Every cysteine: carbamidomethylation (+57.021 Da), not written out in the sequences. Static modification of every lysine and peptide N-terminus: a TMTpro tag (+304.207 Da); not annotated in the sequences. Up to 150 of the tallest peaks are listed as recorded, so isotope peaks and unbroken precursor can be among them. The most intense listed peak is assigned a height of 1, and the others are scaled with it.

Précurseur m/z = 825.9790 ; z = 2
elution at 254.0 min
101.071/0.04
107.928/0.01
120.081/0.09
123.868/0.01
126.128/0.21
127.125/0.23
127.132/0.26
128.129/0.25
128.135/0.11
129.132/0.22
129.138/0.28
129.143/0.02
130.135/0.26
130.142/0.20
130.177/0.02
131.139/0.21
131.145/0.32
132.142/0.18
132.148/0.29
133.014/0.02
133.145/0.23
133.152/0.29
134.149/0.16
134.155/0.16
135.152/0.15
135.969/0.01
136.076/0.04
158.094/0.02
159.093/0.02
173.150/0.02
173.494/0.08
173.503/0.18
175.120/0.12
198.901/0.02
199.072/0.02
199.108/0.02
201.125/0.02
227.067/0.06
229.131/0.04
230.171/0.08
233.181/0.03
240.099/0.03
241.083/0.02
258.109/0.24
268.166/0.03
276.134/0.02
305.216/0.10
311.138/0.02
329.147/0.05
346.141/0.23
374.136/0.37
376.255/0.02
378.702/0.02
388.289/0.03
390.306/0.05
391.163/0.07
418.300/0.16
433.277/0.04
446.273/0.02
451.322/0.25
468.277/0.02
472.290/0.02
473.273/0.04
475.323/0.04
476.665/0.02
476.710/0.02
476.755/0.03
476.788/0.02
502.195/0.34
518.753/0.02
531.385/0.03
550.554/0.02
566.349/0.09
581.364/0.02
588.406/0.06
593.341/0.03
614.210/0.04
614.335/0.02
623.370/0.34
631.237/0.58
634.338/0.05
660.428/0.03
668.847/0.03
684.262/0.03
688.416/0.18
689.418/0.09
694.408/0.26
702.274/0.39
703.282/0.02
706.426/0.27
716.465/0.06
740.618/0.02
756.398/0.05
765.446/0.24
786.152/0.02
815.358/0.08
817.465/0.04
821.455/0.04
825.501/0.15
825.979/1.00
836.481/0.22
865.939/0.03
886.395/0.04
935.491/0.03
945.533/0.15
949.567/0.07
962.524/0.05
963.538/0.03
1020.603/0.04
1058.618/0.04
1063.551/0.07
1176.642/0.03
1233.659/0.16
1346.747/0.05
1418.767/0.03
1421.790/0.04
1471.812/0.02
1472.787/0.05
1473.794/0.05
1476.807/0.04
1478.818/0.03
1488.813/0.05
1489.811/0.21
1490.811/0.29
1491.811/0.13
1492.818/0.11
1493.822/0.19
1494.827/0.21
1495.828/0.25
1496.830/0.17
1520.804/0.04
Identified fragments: 825.979 is prec++, 131.145 is tag reporter, 133.152 is tag reporter, 132.148 is tag reporter, 129.138 is tag reporter, 706.426 is y6, 130.135 is tag reporter, 127.132 is tag reporter, 128.129 is tag reporter, 127.125 is tag reporter, 133.145 is tag reporter, 129.132 is tag reporter, 126.128 is tag reporter, 131.139 is tag reporter, 130.142 is tag reporter, 132.142 is tag reporter, 688.416 is y6-H2O, 418.300 is b1, 1233.659 is y11, 134.149 is tag reporter, 134.155 is tag reporter, 135.152 is tag reporter, 945.533 is b6, 175.120 is y1, 128.135 is tag reporter, 305.216 is whole tag, 120.081 is immonium F, 689.418 is y6-H2O isotope, 1063.551 is y9, 716.465 is b4, 588.406 is b3, 390.306 is a1, 1058.618 is b7, 817.465 is prec-NH3++, 475.323 is b2, 821.455 is y7, 229.131 is y2-NH3, 101.071 is immonium Q, 935.491 is y8, 593.341 is y5, 1176.642 is y10, 129.143 is tag reporter, 446.273 is y4, 158.094 is y1-NH3
Rank 1: LGLQNDLFSLAR
P(correct): 99%
Modifications: only the fixed ones
Calculated mass: 1649.9425 Da
Error: +0.5 ppm
Matched intensity: 48%
Cleavages seen: 9 of 11
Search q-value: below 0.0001
Protein: Puromycin-sensitive aminopeptidase (Npepps, Q11011)
Residues: 617-628
Species: Mus musculus
Precursor neutral mass: 1649.943 Da

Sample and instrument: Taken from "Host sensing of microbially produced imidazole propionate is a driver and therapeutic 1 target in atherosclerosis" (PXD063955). Material from Mus musculus was analysed. Digested with trypsin. Spectra were recorded on Orbitrap Fusion using HCD fragmentation.